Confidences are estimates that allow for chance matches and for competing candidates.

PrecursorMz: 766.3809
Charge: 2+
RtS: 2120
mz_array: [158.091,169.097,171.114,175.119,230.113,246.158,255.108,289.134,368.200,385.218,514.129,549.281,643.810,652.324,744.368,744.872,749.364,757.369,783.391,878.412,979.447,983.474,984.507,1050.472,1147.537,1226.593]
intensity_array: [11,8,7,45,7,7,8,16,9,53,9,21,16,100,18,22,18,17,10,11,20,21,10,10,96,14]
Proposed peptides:
1. LDRPATEAETAAMR, almost certain
Monoisotopic mass: 1530.7460 Da
Precursor error: +0.8 ppm
Bonds covered: 9 of 13
Protein match: D-aminoacylase (N-acyl-D-amino-acid deacylase) (Rmet_4772, Q1LDZ2)
Residues whose order the peaks leave open: L1-D2, A8-E9, T10-A12
Fragment matches: 158.091 [y(1)-NH3], 169.097 [internal-PA], 175.119 [y(1)], 289.134 [y(2)-NH3], 385.218 [b(3)], 549.281 [y(5)], 643.810 [y(12)-NH3^2], 652.324 [y(12)^2], 749.364 [y(7)], 757.369 [parent-H2O^2], 783.391 [b(7)], 878.412 [y(8)], 979.447 [y(9)], 983.474 [b(9)], 1050.472 [y(10)], 1147.537 [y(11)], 1226.593 [b(12)]

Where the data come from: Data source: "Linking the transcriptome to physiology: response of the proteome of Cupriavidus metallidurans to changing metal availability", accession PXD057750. The sample was taken from Cupriavidus metallidurans CH34. Sample conditions: medium: Tris-buffered mineral salt medium with sodium gluconate. Protein cleavage by trypsin. Instrument and fragmentation method: Orbitrap Exploris 480, HCD.